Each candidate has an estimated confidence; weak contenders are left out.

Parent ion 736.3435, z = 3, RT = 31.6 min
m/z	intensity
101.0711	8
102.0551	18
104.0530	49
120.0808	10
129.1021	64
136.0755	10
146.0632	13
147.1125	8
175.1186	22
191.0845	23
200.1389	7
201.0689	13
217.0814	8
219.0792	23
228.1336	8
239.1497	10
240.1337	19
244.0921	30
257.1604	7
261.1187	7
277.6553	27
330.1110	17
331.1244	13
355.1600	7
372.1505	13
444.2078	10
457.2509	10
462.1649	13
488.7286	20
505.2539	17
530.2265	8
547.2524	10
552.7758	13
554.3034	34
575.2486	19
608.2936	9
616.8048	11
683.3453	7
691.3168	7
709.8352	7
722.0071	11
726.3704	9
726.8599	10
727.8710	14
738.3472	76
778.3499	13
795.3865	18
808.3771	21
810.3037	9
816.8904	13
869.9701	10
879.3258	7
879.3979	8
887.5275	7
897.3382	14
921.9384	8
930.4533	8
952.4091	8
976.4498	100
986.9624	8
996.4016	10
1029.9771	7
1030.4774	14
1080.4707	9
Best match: MSENLR[+0.9840]GADQKPTSADC[+57.0215]AVR
Conf.: strong
Next best: none found
Modified residues: citrullination on R6 and carbamidomethylation on C17
Calculated monoisotopic mass: 2206.0107 Da
Error: -0.9 ppm
Species: Homo sapiens
Measured neutral mass: 2206.009 Da
Order not fixed by the main ion series: M1-S2, A8-D9, A15-D16, C17-V19
Marked peaks: Q immonium (101.0711) | E immonium (102.0551) | M immonium (104.0530) | y1+ (175.1186) | a2+ (191.0845) | internal NL-CO (200.1389) | b2-H2O+ (201.0689) | internal SE (217.0814) | b2+ (219.0792) | internal NL (228.1336) | internal EN (244.0921) | y2-NH3+ (257.1604) | b3-H2O+ (330.1110) | internal SEN (331.1244) | internal GADQ (372.1505) | internal SENL (444.2078) | b4+ (462.1649) | y9++ (488.7286) | y4+ (505.2539) | a5+ (547.2524) | y10++ (552.7758) | b5+ (575.2486) | y11-NH3++ (608.2936) | y11++ (616.8048) | y6+ (691.3168) | y13++ (709.8352) | y14++ (738.3472) | y7+ (778.3499) | y15-NH3++ (808.3771) | y15++ (816.8904) | y8+ (879.3979) | y17-NH3++ (921.9384) | y17++ (930.4533) | y9+ (976.4498) | y19-NH3++ (1029.9771) | y19-NH3++ M+1 (1030.4774)

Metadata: Sampled organism(s): Homo sapiens. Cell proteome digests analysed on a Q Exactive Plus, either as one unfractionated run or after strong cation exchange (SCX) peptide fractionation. Recorded for this sample: method: strong cation exchange fractionation; extract: strong cation exchange peptide fraction; fraction: SCX fraction 4. Proteins were subjected to digestion with trypsin. Fragmentation was carried out by HCD.